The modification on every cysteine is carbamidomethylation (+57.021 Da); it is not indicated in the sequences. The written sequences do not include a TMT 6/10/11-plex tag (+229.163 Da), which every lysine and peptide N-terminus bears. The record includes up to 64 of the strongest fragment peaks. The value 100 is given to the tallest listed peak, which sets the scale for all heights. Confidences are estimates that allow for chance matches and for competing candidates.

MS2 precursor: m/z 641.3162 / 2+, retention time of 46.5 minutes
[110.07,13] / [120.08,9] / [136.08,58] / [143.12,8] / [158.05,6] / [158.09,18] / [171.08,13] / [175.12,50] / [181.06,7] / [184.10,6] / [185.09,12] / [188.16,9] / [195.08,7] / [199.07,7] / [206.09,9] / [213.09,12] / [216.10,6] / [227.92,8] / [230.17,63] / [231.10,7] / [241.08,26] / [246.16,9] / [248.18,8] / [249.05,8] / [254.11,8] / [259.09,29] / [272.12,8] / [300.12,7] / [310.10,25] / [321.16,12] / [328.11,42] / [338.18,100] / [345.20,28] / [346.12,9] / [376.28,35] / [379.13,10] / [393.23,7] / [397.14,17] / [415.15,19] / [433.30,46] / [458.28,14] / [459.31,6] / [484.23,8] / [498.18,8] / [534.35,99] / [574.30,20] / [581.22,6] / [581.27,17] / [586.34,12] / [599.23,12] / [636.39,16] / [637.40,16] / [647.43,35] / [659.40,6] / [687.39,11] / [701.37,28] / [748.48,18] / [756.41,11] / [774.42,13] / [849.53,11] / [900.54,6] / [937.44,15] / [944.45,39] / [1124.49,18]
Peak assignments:
136.08 → imm(Y)
158.09 → y1-NH3
175.12 → y1
230.17 → cleaved tag
321.16 → y2-NH3
338.18 → y2
345.20 → b1
458.28 → b2
581.27 → y4
586.34 → b3
701.37 → b4
937.44 → y7
944.45 → b6
Top candidate: DLQDQDYR
Certainty: very high, 99%
PTMs: only the fixed ones | Mass error: -1.7 ppm | Intensity explained: 37% | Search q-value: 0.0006 | Protein's organism: Homo sapiens | Measured neutral mass: 1280.618 Da | Order taken from the database: Q5-D6

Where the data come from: Derived from Homo sapiens. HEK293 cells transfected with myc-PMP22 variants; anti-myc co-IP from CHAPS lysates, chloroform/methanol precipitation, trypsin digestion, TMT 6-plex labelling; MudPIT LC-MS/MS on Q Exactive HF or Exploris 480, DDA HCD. Conditions of this sample: strain: HEK293; material: cell lysate; treatment: anti-myc co-immunoprecipitation (PMP22 bait); extract: anti-myc immunoprecipitate; method: TMT 6-plex, MudPIT LC-MS/MS. Proteolysis: trypsin. Fragmentation by HCD.